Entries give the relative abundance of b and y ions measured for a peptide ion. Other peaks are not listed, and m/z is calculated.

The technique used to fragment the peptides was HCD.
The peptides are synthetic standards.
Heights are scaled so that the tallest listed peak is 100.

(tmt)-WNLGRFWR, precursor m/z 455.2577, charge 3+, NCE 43
175.12 100 y1
332.69 2 y4^2
361.20 41 y2
416.25 50 b1
417.74 7 y6^2
428.75 28 b5^2
474.76 16 y7^2
508.27 47 y3
530.29 99 b2
595.33 5 b7^2
643.38 7 b3
700.40 12 b4
721.39 2 y5
834.47 1 y6
948.52 2 y7

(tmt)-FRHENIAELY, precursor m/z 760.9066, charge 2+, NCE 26
182.08 2 y1
295.17 5 y2
457.25 4 b5^2
513.79 9 b6^2
533.34 2 b2
549.31 17 b7^2
613.83 100 b8^2
670.37 80 b9^2
799.44 3 b4
851.41 5 y7
913.48 2 b5
988.47 1 y8
1026.57 2 b6
1097.61 5 b7
1144.57 1 y9
1226.65 10 b8
1339.73 1 b9

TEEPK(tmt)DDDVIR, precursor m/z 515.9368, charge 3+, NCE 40
175.12 67 y1
231.10 64 b2
288.20 13 y2
360.14 3 b3
387.27 49 y3
502.30 36 y4
545.31 21 y7^2
593.84 100 y8^2
617.33 25 y5
658.36 23 y9^2
722.88 5 y10^2
732.35 16 y6

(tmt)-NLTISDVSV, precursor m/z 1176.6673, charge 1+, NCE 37
205.12 2 y2
344.21 100 b1
457.30 70 b2
558.34 98 b3
671.43 22 b4
758.46 11 b5
873.49 68 b6
972.56 6 b7
1059.59 2 b8